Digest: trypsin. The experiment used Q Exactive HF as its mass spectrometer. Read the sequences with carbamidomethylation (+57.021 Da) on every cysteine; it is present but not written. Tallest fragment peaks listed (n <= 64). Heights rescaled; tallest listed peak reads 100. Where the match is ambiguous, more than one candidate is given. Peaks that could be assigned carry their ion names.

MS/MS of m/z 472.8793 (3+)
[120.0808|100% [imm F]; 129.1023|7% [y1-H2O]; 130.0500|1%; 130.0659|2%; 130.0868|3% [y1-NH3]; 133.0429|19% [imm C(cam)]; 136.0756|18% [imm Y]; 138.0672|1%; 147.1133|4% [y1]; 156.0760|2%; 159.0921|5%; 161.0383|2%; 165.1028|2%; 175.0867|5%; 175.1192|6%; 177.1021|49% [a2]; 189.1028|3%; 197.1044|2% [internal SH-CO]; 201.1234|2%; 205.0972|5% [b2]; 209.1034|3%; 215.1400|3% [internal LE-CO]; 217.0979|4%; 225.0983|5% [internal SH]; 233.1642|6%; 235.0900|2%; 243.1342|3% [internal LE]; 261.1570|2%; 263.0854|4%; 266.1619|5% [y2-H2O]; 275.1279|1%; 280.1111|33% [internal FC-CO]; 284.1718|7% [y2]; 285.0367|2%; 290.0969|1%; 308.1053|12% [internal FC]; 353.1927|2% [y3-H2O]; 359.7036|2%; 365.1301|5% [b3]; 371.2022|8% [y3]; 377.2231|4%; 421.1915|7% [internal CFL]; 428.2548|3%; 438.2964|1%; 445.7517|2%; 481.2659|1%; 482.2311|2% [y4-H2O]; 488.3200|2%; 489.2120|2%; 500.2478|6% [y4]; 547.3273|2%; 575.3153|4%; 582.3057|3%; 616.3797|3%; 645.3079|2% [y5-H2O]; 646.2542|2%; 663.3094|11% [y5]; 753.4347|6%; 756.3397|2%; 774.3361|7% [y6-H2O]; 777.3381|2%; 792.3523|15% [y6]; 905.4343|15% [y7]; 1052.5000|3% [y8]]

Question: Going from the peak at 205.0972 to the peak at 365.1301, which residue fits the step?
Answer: The separation is 160.0329, consistent with cysteine (C) with carbamidomethylation at residue mass 160.0306.

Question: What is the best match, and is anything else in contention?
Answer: GFCFLEYESHK (99%)

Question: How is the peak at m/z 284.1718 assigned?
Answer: The peak at m/z 284.1718 is y2: the last 2 residues (HK), charge 1+.

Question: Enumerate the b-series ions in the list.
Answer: b2 and b3.

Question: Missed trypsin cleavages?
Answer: No missed sites.